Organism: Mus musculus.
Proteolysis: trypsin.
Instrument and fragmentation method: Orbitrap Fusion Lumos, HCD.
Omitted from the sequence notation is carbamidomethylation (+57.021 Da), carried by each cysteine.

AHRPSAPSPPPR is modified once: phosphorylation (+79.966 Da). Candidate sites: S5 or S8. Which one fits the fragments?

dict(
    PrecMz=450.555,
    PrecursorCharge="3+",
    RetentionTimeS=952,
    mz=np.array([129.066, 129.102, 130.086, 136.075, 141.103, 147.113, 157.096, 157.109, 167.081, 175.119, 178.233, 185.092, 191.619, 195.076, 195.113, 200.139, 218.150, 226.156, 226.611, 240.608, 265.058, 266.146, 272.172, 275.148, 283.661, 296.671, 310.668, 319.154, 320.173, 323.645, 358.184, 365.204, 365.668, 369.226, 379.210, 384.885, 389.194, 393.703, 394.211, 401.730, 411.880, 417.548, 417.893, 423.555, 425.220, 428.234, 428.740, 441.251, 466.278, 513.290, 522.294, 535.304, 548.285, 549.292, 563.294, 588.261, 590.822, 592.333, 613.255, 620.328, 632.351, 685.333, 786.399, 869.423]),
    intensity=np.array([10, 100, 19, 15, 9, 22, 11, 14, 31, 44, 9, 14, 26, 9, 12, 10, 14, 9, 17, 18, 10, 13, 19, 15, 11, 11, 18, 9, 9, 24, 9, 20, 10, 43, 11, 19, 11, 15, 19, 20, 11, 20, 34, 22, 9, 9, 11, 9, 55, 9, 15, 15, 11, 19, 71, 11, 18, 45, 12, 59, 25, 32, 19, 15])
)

Site: S8. Peptide: AHRPSAPS(ph)PPPR. Take b6++ at 310.668, b5 at 549.292 and b6 at 620.328: this evidence fits S8 and not S5.

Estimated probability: 99%
Matched peaks:
  157.109 y1-H2O
  175.119 y1
  266.146 b5-H2O++
  272.172 y2
  275.148 b5++
  310.668 b6++
  365.204 b3
  365.668 y6++
  369.226 y3
  393.703 b8-H3PO4++
  417.893 prec-H3PO4+++
  466.278 y4
  522.294 y10-H3PO4++
  535.304 y5-H3PO4
  549.292 b5
  590.822 y11-H3PO4++
  592.333 a6
  620.328 b6
  632.351 y6-H3PO4
  786.399 b8-H3PO4